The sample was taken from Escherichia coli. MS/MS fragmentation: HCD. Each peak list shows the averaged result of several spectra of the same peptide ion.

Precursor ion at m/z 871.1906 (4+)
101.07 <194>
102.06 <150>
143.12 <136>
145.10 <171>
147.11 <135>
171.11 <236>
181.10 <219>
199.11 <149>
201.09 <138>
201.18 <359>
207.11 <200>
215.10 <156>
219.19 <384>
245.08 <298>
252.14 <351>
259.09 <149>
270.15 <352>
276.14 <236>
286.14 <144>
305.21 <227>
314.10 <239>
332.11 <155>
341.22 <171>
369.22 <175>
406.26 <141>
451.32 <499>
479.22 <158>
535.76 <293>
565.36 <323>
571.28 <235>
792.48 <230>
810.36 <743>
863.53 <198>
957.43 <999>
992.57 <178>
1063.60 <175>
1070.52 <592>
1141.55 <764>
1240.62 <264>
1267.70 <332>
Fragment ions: y1 +K[+304.2054] at 451.32 | y2 +N at 565.36 | y4 +LN at 792.48 | y5 +A at 863.53 | y6 +E at 992.57 | y7 +A at 1063.60 | y9 +GF at 1267.70 | b1 +[+304.2054]-T at 406.26 | b4 +C[+57.0215]ED at 810.36 | b5 +F at 957.43 | b6 +L at 1070.52 | b7 +A at 1141.55 | b8 +V at 1240.62 | AV-CO internal at 143.12 | AV internal at 171.11 | PT-H2O internal at 181.10 | PT internal at 199.11 | AE internal at 201.09 | VD internal at 215.10 | ED internal at 245.08 | PTA-H2O internal at 252.14 | PTA internal at 270.15 | FQ internal at 276.14 | AVD internal at 286.14 | DES-H2O internal at 314.10 | DES internal at 332.11 | PTAV internal at 369.22 | Imm-Q at 101.07 | Imm-E at 102.06 | tag ion at 305.21
Call: [+304.2054]-TC[+57.0215]EDFLAVDESFQPTAVGFAEALNNK[+304.2054]
Certainty: very strong, 99%
Matched intensity: 80% | Bond coverage: 13 of 25 | Order taken from the database: C2-D4, D9-V17, G18-F19, L23-N24